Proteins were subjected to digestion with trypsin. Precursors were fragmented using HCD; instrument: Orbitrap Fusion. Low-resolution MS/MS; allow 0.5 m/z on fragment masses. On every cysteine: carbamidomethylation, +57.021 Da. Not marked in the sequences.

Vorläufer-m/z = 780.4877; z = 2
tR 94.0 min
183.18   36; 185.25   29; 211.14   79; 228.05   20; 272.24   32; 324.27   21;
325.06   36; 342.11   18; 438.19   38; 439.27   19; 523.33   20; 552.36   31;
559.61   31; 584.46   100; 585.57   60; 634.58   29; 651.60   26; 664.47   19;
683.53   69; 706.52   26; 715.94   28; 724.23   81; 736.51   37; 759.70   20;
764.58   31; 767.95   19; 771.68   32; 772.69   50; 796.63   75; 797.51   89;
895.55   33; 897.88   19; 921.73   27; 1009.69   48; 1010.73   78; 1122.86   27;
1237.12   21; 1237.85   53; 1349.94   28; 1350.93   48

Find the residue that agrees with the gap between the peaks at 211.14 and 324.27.
It works out to 113.13, which fits leucine or isoleucine (L/I) (residue mass 113.08).

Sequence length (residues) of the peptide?
Number of residues: 15.

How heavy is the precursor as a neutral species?
1558.961 Da, which is the difference m/z − 1.00728 multiplied by 2.

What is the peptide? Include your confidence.
IPLNLNVLVGGVVPR
Posterior probability: 99%

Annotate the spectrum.
584.46 -> y6 | 724.23 -> y14++ | 211.14 -> b2 | 796.63 -> y8 | 683.53 -> y7 | 1009.69 -> y10 | 183.18 -> a2 | 895.55 -> y9 | 771.68 -> prec-H2O++ | 272.24 -> y2 | 764.58 -> b7 | 1349.94 -> y13 | 1122.86 -> y11 | 324.27 -> b3 | 523.33 -> a5 | 342.11 -> y7++

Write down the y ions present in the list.
y2, y6, y7, y8, y9, y10, y11, y13 and y14.